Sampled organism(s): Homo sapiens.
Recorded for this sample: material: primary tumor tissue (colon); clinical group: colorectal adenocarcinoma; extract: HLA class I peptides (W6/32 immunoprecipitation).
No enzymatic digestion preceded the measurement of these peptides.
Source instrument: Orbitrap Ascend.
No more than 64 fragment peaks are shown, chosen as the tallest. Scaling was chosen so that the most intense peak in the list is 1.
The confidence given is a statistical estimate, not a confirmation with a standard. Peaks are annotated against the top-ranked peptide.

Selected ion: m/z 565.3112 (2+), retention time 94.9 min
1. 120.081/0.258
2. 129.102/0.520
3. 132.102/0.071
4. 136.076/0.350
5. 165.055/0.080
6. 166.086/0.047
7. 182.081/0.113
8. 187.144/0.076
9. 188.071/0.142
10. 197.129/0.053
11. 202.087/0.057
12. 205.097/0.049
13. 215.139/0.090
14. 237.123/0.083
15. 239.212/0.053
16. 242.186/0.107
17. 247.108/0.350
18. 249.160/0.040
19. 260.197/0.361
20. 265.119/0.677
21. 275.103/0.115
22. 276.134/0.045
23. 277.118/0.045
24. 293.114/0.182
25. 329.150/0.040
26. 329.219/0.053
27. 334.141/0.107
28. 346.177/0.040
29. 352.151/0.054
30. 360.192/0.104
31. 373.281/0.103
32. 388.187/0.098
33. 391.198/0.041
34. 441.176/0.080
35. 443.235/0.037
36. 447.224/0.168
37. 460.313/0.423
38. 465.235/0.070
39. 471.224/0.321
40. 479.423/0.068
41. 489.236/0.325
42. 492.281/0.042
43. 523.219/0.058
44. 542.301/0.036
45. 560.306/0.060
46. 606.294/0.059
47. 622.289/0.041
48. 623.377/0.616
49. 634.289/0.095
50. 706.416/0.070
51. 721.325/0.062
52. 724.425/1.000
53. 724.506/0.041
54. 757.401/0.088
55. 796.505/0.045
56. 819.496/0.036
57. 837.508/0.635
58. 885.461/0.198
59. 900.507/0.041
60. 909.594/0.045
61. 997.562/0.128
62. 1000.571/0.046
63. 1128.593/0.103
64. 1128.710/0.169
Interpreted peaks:
mz,ion
724.425,y6
265.119,a2
837.508,y7
623.377,y5
460.313,y4
260.197,y2
136.076,immonium Y
489.236,b4-H2O
293.114,b2
275.103,b2-H2O
242.186,y2-H2O
334.141,int. TYS-H2O
373.281,y3
388.187,b3-H2O
215.139,int. LT
187.144,int. LT-CO
132.102,y1
706.416,y6-H2O
465.235,int. LTYS
352.151,int. TYS
329.219,int. SLK
197.129,int. LT-H2O
1000.571,y8
492.281,y8-NH3++
819.496,y7-H2O
ID: EYLTYSLKL - confident, 99%
Modifications: none; Calculated monoisotopic mass: 1128.6067 Da; Precursor error: +1.0 ppm; Explained intensity: 59%; Bond coverage: 8 of 8; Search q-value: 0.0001; Protein's organism: Homo sapiens; Residues whose order the peaks leave open: none